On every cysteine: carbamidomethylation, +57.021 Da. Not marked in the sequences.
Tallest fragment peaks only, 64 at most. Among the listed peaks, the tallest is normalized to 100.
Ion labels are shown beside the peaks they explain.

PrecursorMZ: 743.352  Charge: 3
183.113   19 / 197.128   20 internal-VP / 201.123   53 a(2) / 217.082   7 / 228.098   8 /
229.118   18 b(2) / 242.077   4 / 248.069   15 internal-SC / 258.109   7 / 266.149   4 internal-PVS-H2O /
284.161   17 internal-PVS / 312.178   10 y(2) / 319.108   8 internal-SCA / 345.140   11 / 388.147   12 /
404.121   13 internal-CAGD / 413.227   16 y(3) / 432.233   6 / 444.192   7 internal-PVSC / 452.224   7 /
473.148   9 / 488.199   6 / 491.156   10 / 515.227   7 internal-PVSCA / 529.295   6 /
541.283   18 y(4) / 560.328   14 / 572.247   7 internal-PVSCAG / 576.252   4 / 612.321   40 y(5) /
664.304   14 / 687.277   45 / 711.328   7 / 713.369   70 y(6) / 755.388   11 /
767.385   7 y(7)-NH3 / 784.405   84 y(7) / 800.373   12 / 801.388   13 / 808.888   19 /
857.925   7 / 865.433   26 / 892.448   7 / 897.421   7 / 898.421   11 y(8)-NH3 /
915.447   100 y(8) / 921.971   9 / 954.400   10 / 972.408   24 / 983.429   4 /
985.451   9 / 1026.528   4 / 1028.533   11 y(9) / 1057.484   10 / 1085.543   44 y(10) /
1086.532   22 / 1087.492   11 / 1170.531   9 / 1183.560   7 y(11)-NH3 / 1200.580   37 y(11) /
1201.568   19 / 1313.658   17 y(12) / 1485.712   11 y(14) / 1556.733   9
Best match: EVPVSCAGDIDGIMATAQTHR, probability 99%
Calculated monoisotopic mass: 2227.0362 Da
Share of listed intensity explained: 60%
Bond coverage: 13 of 20
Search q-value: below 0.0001
Order not fixed by the main ion series: E1-V2, P3-A7, G8-D9, H20-R21

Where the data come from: Species sampled: Leishmania mexicana MHOM/GT/2001/U1103. Promastigotes extracted with 1% octylglucoside, then 1M NaCl; flagellar skeletons purified by sucrose gradient centrifugation; FASP tryptic digestion; LC-MS/MS on Q Exactive; label-free quantitation (SINQ). The sample: strain: MHOM/GT/2001/U1103 Cas9 T7; material: flagellar skeletons (axonemes) of promastigotes; genotype: parental (Cas9 T7); extract: detergent- and salt-insoluble flagellar skeleton fraction. Digestion of the proteins employed trypsin. Instrument used: Q Exactive. Fragmentation used: HCD.